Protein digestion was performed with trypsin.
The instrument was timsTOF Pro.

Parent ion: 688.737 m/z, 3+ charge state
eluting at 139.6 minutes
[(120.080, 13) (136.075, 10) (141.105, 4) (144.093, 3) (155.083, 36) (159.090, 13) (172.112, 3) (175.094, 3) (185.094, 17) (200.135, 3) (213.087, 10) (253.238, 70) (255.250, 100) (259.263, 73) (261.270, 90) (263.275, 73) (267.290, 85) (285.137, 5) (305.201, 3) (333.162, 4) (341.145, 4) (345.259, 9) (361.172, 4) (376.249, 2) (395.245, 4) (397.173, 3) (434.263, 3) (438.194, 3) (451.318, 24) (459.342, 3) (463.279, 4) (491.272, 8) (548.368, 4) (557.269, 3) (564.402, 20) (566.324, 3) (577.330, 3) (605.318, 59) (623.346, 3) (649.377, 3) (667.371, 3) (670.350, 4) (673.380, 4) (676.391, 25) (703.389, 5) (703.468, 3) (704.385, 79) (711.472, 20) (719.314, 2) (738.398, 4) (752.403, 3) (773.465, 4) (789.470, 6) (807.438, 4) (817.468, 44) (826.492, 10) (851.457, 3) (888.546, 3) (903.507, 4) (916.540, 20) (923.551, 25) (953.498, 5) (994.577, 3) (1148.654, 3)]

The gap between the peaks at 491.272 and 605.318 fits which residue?
The two peaks differ by 114.046; this matches asparagine (N), residue mass 114.043.

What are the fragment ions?
y1 +K[TMTpro] 451.318
y2 +L 564.402
y3 +F 711.472
y4 +D 826.492
y5 +P 923.551
y6 +A 994.577
y8 +PG 1148.654
b1 +[TMTpro]-A 376.249
b2 +D 491.272
b3 +N 605.318
b4 +V 704.385
b5 +I 817.468
b6 +V 916.540
y8-NH3^2 566.324
a2 463.279
a3 577.330
a4 676.391
a5 789.470
a6 888.546
GAPD internal 341.145
PGAPD internal 438.194
Imm-F 120.080

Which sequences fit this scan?
[TMTpro]-ADNVIVPGAPDFLK[TMTpro] [99%]

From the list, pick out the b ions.
b1, b2, b3, b4, b5 and b6.